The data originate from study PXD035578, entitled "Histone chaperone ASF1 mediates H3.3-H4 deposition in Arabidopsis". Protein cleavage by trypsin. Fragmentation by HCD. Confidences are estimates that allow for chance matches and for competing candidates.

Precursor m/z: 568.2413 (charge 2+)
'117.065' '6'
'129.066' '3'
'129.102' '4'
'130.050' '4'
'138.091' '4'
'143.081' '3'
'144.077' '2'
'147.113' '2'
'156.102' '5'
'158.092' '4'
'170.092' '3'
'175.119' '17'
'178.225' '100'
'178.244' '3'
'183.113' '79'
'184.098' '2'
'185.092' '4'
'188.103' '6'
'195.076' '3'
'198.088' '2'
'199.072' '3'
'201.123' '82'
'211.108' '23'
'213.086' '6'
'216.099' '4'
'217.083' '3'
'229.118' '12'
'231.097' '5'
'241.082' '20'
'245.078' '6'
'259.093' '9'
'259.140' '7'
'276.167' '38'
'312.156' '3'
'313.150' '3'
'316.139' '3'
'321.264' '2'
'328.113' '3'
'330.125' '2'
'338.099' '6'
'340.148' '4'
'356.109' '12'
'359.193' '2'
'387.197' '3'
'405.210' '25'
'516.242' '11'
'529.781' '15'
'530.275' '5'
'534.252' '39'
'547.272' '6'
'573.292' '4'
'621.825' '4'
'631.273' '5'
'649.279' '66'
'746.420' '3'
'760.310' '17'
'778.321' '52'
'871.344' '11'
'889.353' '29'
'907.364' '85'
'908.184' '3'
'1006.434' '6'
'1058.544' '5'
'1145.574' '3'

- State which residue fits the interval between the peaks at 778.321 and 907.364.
  They sit 129.043 apart, and that matches glutamate (E) (residue mass 129.043).

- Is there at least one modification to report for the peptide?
  None to report.

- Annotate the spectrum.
  175.119 y1; 276.167 y2; 405.210 y3; 534.252 y4; 649.279 y5; 778.321 y6; 907.364 y7; 1006.434 y8; 229.118 b2; 158.092 y1-NH3; 259.140 y2-NH3; 387.197 y3-H2O; 516.242 y4-H2O; 631.273 y5-H2O; 316.139 y5-H2O++; 760.310 y6-H2O; 889.353 y7-H2O; 211.108 b2-H2O; 340.148 b3-H2O; 201.123 a2; 213.086 int(ET-H2O); 217.083 int(ED-CO); 231.097 int(ET); 241.082 int(EE-H2O); 245.078 int(ED); 259.093 int(EE)

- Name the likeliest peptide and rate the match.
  {"EVEEDEETR": "secure"}

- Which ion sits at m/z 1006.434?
  The peak at m/z 1006.434 is assigned to y8, which represents the last 8 residues (VEEDEETR), charge 1+.

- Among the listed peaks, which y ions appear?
  y1, y2, y3, y4, y5, y6, y7 and y8.

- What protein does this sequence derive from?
  Pescadillo homolog (PES, Q9LYK7), residues 323 to 331; number of other genes with the same peptide: 2.

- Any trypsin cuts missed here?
  The peptide contains none.